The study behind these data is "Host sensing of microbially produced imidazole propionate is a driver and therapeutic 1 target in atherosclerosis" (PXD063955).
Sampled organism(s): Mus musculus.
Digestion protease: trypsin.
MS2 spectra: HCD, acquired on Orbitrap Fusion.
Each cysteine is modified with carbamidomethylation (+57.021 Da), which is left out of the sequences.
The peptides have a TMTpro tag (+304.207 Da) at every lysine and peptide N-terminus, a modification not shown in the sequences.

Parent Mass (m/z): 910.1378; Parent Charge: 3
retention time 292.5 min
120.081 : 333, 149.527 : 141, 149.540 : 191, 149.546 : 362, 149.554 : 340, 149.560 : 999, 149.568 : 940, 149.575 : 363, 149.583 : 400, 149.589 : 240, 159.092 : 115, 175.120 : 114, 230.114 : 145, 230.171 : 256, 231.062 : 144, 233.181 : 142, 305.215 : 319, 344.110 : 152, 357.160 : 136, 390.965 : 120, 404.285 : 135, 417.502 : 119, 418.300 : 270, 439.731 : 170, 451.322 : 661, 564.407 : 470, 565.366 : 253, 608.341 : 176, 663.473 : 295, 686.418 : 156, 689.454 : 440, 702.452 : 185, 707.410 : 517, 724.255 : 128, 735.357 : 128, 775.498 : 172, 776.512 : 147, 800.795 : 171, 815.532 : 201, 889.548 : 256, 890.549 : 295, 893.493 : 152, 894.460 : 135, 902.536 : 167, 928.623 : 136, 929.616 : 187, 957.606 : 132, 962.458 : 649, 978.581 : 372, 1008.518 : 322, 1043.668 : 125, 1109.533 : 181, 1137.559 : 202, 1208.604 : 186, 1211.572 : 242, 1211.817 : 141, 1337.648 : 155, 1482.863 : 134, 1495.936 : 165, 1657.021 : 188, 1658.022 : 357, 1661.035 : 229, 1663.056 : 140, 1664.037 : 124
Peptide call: MATVWDEAEQDGIGEEVLK - confident, 99%
Elemental formula: C107[13C]14H192N24[15N]4O40S | Error: -0.2 ppm | Cleavages seen: 11 of 18 | Protein match: 26S proteasome regulatory subunit 6A (Psmc3, O88685) | Residues: 20-38
Identified fragments: immonium W (159.09), whole tag (305.22), y(1) (451.32), y(2) (564.41), b(3) (608.34), y(3) (663.47), b(4) (707.41), y(4)-NH3 (775.50), b(5) (893.49), y(6) (978.58), b(6) (1008.52), b(7) (1137.56), b(8) (1208.60), b(9) (1337.65)